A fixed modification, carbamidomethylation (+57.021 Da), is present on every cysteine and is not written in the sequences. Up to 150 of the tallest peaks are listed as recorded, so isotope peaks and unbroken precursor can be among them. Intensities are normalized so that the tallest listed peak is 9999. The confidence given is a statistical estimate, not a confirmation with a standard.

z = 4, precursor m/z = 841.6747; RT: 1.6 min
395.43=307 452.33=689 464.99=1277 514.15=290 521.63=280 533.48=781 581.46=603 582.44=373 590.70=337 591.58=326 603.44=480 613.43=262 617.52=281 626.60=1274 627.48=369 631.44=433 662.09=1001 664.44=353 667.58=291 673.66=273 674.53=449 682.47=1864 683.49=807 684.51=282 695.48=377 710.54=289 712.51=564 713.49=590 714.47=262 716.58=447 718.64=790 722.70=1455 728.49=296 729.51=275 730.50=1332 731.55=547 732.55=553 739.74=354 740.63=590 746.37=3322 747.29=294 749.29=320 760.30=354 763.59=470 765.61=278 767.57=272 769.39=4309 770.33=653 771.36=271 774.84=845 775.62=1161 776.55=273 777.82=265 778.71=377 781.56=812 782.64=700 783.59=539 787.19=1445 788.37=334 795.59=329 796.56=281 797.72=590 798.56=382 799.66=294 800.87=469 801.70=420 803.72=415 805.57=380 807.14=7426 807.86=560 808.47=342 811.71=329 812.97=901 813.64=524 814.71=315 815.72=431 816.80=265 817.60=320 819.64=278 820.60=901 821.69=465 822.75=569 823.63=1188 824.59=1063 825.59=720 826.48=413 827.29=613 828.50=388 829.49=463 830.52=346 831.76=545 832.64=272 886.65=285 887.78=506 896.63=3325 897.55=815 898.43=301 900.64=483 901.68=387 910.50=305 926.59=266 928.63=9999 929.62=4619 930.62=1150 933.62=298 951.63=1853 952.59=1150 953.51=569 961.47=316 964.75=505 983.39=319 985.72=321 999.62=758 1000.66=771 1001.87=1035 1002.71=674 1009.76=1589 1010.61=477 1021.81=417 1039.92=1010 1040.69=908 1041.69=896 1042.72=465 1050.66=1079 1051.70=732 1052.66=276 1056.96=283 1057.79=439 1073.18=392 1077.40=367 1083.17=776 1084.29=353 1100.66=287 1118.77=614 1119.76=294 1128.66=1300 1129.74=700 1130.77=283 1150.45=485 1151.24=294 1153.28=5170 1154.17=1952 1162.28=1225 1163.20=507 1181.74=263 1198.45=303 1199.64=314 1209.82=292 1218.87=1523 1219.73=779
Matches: {"HHQTYVNNAN(deam)AALENLPEFASLPVEELITK": 0.25, "HHQTYVN(deam)NANAALENLPEFASLPVEELITK": 0.25, "HHQTYVNN(deam)ANAALENLPEFASLPVEELITK": 0.20, "HHQ(deam)TYVNNANAALENLPEFASLPVEELITK": 0.20}
The site of the modification is ambiguous.
Fragment assignments, assuming the first: y5 603.44, y8 928.63, y8(2+) 464.99, y10 1128.66, y11 1199.64, y14(2+) 787.19, b11(2+) 626.60, b12(2+) 662.09, b16(2+) 896.63, b18(2+) 1009.76, b19(3+) 722.70, b20(3+) 746.37, b21(2+) 1162.28, b22(2+) 1218.87, b22(3+) 812.97, b21-H2O(2+) 1153.28, y8 13C 929.62, y10 13C 1129.74

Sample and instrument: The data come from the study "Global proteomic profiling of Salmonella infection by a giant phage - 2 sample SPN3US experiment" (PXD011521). Proteolytic enzyme: trypsin. Spectra from LTQ Orbitrap Velos. Fragments were measured at unit resolution, so match them within 0.5 m/z.